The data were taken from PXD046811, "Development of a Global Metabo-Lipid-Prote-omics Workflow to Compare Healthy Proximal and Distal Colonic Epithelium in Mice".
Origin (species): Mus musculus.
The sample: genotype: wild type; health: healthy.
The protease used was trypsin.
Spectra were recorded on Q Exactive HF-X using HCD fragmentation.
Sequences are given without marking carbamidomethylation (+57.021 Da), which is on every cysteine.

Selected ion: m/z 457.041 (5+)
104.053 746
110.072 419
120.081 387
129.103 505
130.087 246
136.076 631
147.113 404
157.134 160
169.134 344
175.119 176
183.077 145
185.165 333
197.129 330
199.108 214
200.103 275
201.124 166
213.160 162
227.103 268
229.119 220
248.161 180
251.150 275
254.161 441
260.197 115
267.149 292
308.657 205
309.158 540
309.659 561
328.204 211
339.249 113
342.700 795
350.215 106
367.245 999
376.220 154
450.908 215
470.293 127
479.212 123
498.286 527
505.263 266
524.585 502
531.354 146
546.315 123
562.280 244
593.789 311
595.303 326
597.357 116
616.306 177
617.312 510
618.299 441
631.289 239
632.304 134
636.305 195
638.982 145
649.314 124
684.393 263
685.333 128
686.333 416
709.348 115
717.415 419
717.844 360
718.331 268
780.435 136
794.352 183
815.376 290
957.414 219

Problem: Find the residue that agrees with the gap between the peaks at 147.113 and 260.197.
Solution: The match is leucine or isoleucine (L/I): gap 113.084, residue mass 113.084.

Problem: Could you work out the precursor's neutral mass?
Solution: Neutral mass: 2280.169 Da; formula: (m/z − 1.00728) × 5.

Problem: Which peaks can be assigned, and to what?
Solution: 147.11 -> y1 +K; 260.20 -> y2 +L; 780.44 -> y7; 649.31 -> y11^2+; 717.84 -> y12^2+ +H; 524.59 -> y13^3+ +H; 562.28 -> y14^3+ +I; 595.30 -> y15^3+ +V; 638.98 -> y16^3+ +M; 254.16 -> b2 +RP; 367.25 -> b3 +L; 498.29 -> b4 +M; 597.36 -> b5 +V; 129.10 -> y1-18; 130.09 -> y1-17; 350.22 -> b3-17; 175.12 -> b3-18^2+; 339.25 -> a3; 470.29 -> a4; 104.05 -> imm. M; 110.07 -> imm. H

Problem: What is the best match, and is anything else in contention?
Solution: RPLMVIHHLDECPHSQALK (0.99)